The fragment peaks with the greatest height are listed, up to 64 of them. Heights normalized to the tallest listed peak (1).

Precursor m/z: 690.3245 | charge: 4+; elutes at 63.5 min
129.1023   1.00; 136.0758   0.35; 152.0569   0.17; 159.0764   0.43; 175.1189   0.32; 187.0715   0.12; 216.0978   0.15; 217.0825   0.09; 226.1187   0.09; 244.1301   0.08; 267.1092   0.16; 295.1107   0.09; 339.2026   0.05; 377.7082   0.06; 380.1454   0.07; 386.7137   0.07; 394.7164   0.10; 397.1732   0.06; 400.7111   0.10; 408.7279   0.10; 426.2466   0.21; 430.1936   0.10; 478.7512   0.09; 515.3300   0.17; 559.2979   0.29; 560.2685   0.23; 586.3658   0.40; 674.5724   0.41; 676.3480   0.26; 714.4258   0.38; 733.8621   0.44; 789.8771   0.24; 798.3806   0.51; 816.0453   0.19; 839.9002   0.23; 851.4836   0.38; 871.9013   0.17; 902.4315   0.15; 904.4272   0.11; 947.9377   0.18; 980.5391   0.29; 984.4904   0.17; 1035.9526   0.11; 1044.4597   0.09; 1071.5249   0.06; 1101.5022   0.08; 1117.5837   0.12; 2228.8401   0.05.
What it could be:
- DAKDKLESEM[Oxidation]EDAYHEHQANLLR	0.99
Chemical formula: C115H180N34O43S; Calculated monoisotopic mass: 2757.2664 Da; Precursor mass error: +0.9 ppm; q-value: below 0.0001; Protein's organism: Homo sapiens; Residues whose order the peaks leave open: D1-A2, K3-D4, K5-L6, S8-E9, A13-Y14, H15-E16, N20-L22
Peak identities: 175.1189 [y1] | 515.3300 [y4] | 586.3658 [y5] | 714.4258 [y6] | 851.4836 [y7] | 426.2466 [y7²⁺] | 1117.5837 [y9] | 559.2979 [y9²⁺] | 676.3480 [y11²⁺] | 733.8621 [y12²⁺] | 798.3806 [y13²⁺] | 871.9013 [y14²⁺] | 1044.4597 [y17²⁺] | 187.0715 [b2] | 430.1936 [b4] | 400.7111 [b7²⁺] | 839.9002 [y14-CH4SO²⁺] | 1035.9526 [y17-NH3²⁺] | 159.0764 [a2] | 217.0825 [internal ES] | 244.1301 [internal KD] | 267.1092 [internal HE] | 136.0758 [immonium Y]

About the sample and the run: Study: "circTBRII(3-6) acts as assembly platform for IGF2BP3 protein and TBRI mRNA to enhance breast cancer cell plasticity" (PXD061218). The biological material was derived from Homo sapiens. Sample details: strain: MDA-MB-231; material: cell lysate; extract: RNA pull-down with biotinylated antisense probe, on-bead tryptic digest. Proteins were subjected to digestion with trypsin. Instrument: Orbitrap Exploris 480 (fragmentation by HCD).